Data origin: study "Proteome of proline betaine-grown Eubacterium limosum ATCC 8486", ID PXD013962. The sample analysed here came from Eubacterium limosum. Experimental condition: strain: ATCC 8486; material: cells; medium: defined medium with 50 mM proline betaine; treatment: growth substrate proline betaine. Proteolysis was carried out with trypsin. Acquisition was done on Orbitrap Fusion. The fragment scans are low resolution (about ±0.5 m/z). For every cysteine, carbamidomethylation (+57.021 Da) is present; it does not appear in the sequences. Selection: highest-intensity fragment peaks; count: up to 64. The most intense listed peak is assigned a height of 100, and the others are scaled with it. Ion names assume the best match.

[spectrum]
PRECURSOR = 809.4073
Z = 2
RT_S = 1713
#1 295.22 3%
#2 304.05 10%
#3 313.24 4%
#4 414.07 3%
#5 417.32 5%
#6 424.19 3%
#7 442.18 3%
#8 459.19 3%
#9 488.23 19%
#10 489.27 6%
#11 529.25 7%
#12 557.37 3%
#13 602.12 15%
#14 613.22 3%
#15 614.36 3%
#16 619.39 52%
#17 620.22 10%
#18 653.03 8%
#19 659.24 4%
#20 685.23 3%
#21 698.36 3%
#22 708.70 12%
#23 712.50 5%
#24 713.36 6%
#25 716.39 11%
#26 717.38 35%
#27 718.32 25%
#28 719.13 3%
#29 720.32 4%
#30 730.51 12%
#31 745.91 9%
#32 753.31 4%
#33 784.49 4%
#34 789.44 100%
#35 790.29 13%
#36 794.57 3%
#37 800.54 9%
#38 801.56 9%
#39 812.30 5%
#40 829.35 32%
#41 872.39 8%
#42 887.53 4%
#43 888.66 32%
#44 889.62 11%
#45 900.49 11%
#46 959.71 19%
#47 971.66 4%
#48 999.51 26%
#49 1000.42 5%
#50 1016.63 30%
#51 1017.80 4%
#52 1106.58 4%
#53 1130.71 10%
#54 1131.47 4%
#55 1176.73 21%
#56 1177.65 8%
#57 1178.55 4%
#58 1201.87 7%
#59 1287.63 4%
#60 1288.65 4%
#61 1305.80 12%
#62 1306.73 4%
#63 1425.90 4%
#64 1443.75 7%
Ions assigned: 304.05 [y2 +ER] | 417.32 [y3 +L] | 488.23 [y4 +A] | 619.39 [y5 +M] | 789.44 [y7 +AV] | 888.66 [y8 +V] | 959.71 [y9 +A] | 1016.63 [y10 +G] | 1176.73 [y11 +C] | 1305.80 [y12 +E] | 717.38 [y13^2 +Q] | 313.24 [b3 +IAQ] | 442.18 [b4 +E] | 602.12 [b5 +C] | 659.24 [b6 +G] | 730.51 [b7 +A] | 829.35 [b8 +V] | 900.49 [b9 +A] | 999.51 [b10 +V] | 1130.71 [b11 +M] | 1443.75 [b14 +ALE] | 1287.63 [y12-18] | 708.70 [y13-18^2] | 295.22 [b3-18] | 424.19 [b4-18] | 712.50 [b7-18] | 713.36 [b7-17] | 812.30 [b8-17] | 1425.90 [b14-18] | 971.66 [a10] | 800.54 [parent-18^2] | 489.27 [y4 isotope] | 620.22 [y5 isotope] | 790.29 [y7 isotope] | 889.62 [y8 isotope] | 1000.42 [b10 isotope] | 1017.80 [y10 isotope] | 1177.65 [y11 isotope] | 1306.73 [y12 isotope]
Putative peptide: IAQECGAVAVMALER - 0.99
Modifications: only the fixed ones
Molecular formula: C67H116N20O22S2
Mass error: -0.9 ppm
From protein: Pyridoxal 5'-phosphate synthase subunit PdxS (pdxS, A0ABT5UWK1)
Protein positions: 29-43
Neutral mass: 1616.800 Da